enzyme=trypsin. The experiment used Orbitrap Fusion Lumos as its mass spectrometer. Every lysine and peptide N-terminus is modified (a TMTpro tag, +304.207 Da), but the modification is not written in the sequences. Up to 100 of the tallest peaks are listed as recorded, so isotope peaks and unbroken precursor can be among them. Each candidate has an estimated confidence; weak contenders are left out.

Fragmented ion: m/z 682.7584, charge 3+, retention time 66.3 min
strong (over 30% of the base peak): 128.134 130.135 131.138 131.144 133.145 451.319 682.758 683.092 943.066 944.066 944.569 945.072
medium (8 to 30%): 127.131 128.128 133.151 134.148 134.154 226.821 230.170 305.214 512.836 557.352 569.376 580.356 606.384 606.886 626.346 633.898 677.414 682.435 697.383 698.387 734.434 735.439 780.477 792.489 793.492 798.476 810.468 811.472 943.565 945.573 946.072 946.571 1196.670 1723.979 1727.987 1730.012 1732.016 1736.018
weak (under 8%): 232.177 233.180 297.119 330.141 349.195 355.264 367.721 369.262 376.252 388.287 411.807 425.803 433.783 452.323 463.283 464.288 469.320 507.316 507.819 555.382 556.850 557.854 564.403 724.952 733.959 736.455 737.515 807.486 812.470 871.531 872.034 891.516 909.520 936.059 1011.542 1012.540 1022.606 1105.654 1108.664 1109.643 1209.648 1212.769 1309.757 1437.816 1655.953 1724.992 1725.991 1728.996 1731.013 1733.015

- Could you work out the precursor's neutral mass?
  Using (m/z − 1.00728) × 3, the mass is 2045.253 Da.

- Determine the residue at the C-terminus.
  The residue is lysine (K).

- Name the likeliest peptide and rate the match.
  KISSLESLEK
Chance of being right: 99%
Runners-up: none

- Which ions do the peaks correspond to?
  451.319	y1
580.356	y2
780.477	y4
909.520	y5
1022.606	y6
1109.643	y7
1196.670	y8
1309.757	y9
737.515	b1
369.262	b1^2+
425.803	b2^2+
469.320	b3^2+
512.836	b4^2+
569.376	b5^2+
633.898	b6^2+
677.414	b7^2+
733.959	b8^2+
798.476	b9^2+
891.516	y5-18
724.952	b8-18^2+
682.758	prec^3+
305.214	whole tag
127.131	reporter
128.128	reporter
128.134	reporter
130.135	reporter
131.138	reporter
131.144	reporter
133.145	reporter
133.151	reporter
134.148	reporter
134.154	reporter
452.323	y1 M+1
683.092	prec^3+ M+1

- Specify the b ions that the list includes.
  b1, b2, b3, b4, b5, b6, b7, b8 and b9.